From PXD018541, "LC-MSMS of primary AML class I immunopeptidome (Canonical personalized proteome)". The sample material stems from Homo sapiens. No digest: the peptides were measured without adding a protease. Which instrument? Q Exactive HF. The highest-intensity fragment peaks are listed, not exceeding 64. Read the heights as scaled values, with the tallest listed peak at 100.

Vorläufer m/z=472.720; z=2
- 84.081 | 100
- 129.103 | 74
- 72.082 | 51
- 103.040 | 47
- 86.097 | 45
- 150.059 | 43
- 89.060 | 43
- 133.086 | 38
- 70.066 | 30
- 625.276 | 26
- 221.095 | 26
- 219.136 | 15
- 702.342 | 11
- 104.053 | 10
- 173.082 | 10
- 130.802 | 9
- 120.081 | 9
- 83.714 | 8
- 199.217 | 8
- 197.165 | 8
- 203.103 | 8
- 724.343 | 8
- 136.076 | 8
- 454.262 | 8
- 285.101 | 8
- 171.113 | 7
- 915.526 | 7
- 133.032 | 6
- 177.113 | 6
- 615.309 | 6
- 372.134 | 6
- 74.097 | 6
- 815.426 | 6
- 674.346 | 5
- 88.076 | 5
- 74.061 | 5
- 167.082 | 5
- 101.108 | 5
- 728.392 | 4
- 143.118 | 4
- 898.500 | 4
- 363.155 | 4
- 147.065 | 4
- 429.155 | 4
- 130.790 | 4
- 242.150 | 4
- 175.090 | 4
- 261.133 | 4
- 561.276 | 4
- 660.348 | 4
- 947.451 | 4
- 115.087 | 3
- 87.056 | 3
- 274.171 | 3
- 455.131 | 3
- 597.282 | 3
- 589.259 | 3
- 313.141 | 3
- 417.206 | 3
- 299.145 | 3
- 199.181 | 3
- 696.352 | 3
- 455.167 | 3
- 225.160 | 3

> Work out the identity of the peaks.
y1 = 150.059 | y2 = 221.095 | b2 = 285.101 | b3 = 372.134 | b4 = 429.155 | b6 = 625.276 | b6++ = 313.141 | b7 = 724.343 | b6-CH4SO = 561.276 | b7-CH4SO = 660.348 | a6 = 597.282 | a7 = 696.352 | imm. P = 70.066 | imm. V = 72.082 | imm. M = 104.053

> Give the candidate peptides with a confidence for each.
* M[Oxidation]HSGPVVAM (99%)

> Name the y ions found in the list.
y1 and y2.